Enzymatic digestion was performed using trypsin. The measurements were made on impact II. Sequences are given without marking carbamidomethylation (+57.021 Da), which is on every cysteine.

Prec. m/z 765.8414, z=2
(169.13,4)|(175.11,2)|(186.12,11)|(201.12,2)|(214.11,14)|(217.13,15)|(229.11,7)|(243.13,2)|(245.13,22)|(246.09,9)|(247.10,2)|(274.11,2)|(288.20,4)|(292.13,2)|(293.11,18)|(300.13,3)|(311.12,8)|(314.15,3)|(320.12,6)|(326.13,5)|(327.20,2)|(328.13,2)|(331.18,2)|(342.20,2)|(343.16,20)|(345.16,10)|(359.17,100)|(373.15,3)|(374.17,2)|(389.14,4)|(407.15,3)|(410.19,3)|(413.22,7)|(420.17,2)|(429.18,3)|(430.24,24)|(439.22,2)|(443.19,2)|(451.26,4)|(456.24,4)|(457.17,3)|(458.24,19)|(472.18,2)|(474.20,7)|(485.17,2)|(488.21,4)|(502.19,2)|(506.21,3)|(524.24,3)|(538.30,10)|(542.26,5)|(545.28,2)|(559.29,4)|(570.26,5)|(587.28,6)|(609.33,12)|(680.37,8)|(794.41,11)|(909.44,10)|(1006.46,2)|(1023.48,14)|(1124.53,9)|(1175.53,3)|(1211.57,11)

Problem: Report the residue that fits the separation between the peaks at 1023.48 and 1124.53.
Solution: The gap comes to 101.05. The residue that fits is threonine (T), residue mass 101.05.

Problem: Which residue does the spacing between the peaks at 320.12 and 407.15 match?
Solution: Observed 87.03, residue mass 87.03, matched to serine (S).

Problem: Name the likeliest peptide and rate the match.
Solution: DGFSTNDNAASYLR
Match probability: 99%

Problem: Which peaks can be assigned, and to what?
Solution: 288.20 = y2+; 292.13 = a3+; 320.12 = b3+; 389.14 = b4-H2O+; 407.15 = b4+; 451.26 = y3+; 538.30 = y4+; 609.33 = y5+; 680.37 = y6+; 794.41 = y7+; 909.44 = y8+; 1006.46 = y9-NH3+; 1023.48 = y9+; 1124.53 = y10+; 1211.57 = y11+

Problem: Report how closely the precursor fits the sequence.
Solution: The theoretical m/z is 765.8446, which gives an error of -4.2 ppm.

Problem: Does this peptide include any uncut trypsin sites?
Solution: Count: 0.